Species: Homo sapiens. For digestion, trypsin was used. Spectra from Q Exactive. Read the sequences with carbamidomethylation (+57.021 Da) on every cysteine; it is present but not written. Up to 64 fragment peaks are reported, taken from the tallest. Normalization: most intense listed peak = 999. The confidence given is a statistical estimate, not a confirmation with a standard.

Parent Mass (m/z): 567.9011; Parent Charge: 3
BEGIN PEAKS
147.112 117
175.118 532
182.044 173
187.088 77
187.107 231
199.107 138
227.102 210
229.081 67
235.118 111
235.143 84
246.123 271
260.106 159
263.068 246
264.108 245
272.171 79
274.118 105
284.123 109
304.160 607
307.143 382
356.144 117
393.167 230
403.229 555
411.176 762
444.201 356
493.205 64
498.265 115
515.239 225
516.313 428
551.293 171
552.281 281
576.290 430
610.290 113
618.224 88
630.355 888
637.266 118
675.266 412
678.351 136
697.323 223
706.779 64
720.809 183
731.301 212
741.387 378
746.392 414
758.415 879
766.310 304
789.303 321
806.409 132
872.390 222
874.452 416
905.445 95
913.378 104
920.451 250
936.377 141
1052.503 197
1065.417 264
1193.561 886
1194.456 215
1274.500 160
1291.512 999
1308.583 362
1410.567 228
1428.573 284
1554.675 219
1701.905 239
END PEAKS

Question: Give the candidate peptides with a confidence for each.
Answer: SWHPEEFNCAHCK (confident, 99%)

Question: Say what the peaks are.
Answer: 147.112 y(1), 246.123 a(2), 274.118 b(2), 307.143 y(2), 356.144 internal-PEE, 393.167 b(3)-18, 411.176 b(3), 444.201 y(3), 493.205 internal-HPEE, 515.239 y(4), 637.266 b(5), 675.266 y(5), 766.310 b(6), 789.303 y(6), 913.378 b(7), 936.377 y(7), 1065.417 y(8), 1194.456 y(9), 1274.500 y(10)-17, 1291.512 y(10), 1410.567 y(11)-18, 1428.573 y(11)

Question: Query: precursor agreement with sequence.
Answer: The calculated m/z comes out at 567.9014, for an error of -0.5 ppm.